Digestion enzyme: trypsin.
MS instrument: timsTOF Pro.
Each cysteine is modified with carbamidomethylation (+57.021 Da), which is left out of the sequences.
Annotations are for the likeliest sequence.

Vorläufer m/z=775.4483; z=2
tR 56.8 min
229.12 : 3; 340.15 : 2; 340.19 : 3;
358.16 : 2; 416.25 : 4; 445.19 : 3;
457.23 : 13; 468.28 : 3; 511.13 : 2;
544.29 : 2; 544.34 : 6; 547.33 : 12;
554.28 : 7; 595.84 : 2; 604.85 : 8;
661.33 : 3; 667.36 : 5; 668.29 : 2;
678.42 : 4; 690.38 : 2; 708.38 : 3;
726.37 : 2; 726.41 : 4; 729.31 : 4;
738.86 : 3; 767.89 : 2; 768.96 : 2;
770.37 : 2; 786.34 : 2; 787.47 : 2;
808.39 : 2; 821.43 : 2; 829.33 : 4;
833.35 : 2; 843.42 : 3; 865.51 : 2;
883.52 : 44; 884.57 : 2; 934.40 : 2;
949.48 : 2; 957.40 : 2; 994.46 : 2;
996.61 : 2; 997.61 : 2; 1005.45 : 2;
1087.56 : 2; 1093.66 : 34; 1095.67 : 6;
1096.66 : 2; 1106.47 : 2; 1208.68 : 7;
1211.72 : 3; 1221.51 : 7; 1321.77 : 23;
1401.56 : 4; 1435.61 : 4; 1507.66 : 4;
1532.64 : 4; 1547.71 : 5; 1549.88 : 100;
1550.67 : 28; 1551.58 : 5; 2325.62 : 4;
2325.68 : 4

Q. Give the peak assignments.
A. y4 = 416.25; y5 +K = 544.34; y8 +PEI = 883.52; y9 +L = 996.61; y10 +P = 1093.66; y10^2+ = 547.33; y11 +D = 1208.68; y11^2+ = 604.85; y12 +I = 1321.77; b2 +VE = 229.12; b4 +ID = 457.23; b5 +P = 554.28; b6 +L = 667.36; y8-H2O = 865.51; y11-H2O^2+ = 595.84; parent = 1549.88; internal-EID-H2O = 340.15; internal-EID = 358.16; internal-PEIK = 468.28; internal-PLPEIK = 678.42

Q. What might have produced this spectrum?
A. VEIDPLPEIKPATK
Estimated confidence: 99%